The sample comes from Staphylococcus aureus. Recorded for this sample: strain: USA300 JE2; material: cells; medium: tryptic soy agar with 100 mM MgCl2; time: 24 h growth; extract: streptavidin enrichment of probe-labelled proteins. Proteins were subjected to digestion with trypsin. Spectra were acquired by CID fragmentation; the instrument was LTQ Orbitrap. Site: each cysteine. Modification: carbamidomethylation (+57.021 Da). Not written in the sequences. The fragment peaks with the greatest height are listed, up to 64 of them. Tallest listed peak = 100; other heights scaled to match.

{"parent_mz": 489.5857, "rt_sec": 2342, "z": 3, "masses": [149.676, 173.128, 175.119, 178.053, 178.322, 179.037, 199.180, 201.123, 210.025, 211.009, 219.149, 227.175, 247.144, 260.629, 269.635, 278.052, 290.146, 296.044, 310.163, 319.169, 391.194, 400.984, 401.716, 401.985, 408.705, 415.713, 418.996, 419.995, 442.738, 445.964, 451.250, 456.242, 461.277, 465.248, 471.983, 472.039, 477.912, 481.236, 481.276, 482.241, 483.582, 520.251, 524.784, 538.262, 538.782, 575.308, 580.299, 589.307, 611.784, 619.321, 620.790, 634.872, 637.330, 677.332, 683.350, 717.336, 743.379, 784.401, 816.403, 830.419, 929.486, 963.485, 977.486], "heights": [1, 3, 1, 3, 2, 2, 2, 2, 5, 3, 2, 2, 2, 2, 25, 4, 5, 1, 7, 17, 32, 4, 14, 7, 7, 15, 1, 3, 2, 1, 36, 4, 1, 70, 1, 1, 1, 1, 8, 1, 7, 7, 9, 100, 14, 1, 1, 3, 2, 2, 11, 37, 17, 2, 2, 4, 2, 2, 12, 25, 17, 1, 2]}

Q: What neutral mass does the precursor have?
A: 1465.735 Da, i.e. (m/z − 1.00728) × 3.

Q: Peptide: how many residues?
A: A total of 12 residues.

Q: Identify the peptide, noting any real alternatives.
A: LLGHDFFVFTDR
Estimated confidence: high, 99%
Other contenders: none close

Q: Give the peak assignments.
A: y1 = 175.12, a2 = 199.18, int FV-CO = 219.15, b2 = 227.18, int FV = 247.14, y4-H2O++ = 260.63, y4++ = 269.64, y2 = 290.15, y5-H2O++ = 310.16, y5++ = 319.17, y3 = 391.19, b7++ = 415.71, b8-H2O++ = 456.24, b8++ = 465.25, parent-H2O+++ = 483.58, y4-H2O = 520.25, y4 = 538.26, b9++ = 538.78, b10-H2O++ = 580.30, b10++ = 589.31, y10-H2O++ = 611.78, y5-H2O = 619.32, y10++ = 620.79, y5 = 637.33, y11++ = 677.33, b6 = 683.35, y6 = 784.40, b7 = 830.42, b8 = 929.49